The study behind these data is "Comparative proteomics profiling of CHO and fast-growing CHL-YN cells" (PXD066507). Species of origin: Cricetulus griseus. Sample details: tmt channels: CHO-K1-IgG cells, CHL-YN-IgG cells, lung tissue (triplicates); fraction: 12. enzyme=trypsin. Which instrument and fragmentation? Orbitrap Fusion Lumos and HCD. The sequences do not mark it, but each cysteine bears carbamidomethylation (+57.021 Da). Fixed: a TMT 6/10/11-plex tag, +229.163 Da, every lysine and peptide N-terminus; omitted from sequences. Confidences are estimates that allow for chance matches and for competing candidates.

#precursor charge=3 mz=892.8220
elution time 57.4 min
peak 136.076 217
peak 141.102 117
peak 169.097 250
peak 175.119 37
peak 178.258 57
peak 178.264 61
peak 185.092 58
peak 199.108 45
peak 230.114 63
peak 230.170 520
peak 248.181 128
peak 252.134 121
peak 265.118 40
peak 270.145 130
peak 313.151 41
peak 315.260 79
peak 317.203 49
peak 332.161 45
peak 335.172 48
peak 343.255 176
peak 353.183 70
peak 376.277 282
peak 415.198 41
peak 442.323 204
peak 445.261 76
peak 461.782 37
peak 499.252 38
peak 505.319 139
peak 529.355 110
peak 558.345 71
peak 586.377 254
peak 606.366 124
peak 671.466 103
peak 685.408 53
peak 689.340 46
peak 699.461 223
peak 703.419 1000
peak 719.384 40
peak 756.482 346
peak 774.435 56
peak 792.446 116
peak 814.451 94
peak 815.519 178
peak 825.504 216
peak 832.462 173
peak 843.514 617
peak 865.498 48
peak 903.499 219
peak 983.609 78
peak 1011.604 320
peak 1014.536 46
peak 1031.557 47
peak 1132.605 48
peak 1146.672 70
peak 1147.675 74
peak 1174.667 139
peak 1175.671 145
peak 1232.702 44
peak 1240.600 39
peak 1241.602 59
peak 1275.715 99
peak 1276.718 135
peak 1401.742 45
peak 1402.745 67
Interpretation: LVSGLGSPAYTPATTQAEPTEK (99%)
Calculated mass: 2675.4424 Da; Precursor mass error: +0.7 ppm; Explained intensity: 87%; Bond coverage: 18 of 21; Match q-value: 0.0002; Measured neutral mass: 2675.444 Da
Identified fragments: {"imm Y": 136.08, "internal PA-CO": 141.10, "internal PA": 169.10, "internal SP": 185.09, "internal TP": 199.11, "internal TQ": 230.11, "intact tag": 230.17, "internal TPA-H2O": 252.13, "internal YT": 265.12, "internal TPA": 270.15, "internal GSPA": 313.15, "a1": 315.26, "internal PAY": 332.16, "b1": 343.26, "y1": 376.28, "b2": 442.32, "internal PATTQ": 499.25, "y2": 505.32, "b3": 529.36, "b4": 586.38, "y3": 606.37, "a5": 671.47, "y4-H2O": 685.41, "b5": 699.46, "y4": 703.42, "b6": 756.48, "y5-H2O": 814.45, "a7": 815.52, "b7-H2O": 825.50, "y5": 832.46, "b7": 843.51, "y6": 903.50, "a9": 983.61, "b9": 1011.60, "y7-NH3": 1014.54, "y7": 1031.56, "y8": 1132.61, "a10": 1146.67, "a10 iso1": 1147.68, "b10": 1174.67, "b10 iso1": 1175.67, "b11": 1275.72, "b11 iso1": 1276.72, "y11": 1401.74, "y11 iso1": 1402.75}